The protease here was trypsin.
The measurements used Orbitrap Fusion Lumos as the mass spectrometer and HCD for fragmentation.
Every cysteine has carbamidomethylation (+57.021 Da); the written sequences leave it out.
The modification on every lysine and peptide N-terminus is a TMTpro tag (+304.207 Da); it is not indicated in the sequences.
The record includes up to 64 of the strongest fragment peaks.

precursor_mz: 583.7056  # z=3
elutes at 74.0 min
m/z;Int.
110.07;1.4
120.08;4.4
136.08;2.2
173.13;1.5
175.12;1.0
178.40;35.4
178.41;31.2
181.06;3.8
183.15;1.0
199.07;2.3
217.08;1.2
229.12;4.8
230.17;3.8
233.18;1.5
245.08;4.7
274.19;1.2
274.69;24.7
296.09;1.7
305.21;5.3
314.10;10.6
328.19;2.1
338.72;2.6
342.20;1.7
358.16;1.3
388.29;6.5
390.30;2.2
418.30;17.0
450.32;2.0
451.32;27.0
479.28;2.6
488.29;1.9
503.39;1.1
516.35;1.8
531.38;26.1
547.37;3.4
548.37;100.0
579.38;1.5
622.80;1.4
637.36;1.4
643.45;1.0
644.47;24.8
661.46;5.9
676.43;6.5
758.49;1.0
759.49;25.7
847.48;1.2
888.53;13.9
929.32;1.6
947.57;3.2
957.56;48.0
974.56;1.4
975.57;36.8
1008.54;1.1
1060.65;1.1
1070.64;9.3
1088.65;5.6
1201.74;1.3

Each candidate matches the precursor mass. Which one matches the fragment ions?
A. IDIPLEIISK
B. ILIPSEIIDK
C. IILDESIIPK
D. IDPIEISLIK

Selected: C, IILDESIIPK. Matched fragment ions of the b and y series: 2 for A, 4 for B, 12 for C and 2 for D.

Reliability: 0.99
Peak annotations: [(451.32, "y1"), (548.37, "y2"), (274.69, "y2²⁺"), (661.46, "y3"), (418.30, "b1"), (531.38, "b2"), (644.47, "b3"), (759.49, "b4"), (888.53, "b5"), (975.57, "b6"), (1088.65, "b7"), (1201.74, "b8"), (957.56, "b6-H2O"), (1070.64, "b7-H2O"), (390.30, "a1"), (503.39, "a2"), (947.57, "a6"), (1060.65, "a7"), (199.07, "internal ES-H2O"), (217.08, "internal ES"), (229.12, "internal LD"), (245.08, "internal DE"), (342.20, "internal ILD"), (358.16, "internal LDE"), (305.21, "whole tag")]